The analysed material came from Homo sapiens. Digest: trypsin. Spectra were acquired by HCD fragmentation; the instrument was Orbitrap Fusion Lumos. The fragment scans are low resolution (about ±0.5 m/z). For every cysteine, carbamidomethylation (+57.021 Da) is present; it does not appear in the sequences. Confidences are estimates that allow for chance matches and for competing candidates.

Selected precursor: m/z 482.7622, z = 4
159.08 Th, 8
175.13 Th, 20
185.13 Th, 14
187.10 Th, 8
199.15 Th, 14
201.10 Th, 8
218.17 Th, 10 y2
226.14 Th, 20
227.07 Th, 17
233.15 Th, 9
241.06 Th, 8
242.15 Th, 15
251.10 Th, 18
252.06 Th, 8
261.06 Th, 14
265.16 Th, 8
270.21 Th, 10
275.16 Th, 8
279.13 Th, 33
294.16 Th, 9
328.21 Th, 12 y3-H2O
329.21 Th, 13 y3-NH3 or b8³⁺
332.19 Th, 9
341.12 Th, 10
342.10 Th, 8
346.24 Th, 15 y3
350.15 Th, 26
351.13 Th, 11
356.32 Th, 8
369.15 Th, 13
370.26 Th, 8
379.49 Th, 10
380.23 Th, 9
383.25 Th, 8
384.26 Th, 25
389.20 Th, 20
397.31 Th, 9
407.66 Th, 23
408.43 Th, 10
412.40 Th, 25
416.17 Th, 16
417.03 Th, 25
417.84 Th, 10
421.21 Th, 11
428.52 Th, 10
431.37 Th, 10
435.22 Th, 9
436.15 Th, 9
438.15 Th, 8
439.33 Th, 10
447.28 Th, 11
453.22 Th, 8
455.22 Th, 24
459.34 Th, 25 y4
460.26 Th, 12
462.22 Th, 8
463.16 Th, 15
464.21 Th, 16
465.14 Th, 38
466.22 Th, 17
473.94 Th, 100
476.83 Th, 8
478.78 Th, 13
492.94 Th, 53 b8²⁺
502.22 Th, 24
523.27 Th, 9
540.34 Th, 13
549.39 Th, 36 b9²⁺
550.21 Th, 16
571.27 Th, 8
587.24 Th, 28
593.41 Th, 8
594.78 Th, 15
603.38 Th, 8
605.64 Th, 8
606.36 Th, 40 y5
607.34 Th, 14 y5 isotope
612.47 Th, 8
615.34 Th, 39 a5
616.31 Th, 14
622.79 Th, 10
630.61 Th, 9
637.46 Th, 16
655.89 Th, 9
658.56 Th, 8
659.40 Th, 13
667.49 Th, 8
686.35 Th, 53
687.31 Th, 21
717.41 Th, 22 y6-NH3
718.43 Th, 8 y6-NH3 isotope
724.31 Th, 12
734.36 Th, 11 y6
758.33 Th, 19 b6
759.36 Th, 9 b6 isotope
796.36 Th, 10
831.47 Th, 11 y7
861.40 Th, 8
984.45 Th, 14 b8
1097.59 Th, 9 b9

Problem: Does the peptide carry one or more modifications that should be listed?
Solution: The answer is no.

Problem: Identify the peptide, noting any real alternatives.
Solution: HKYTIDPELPQFIQAK - 99%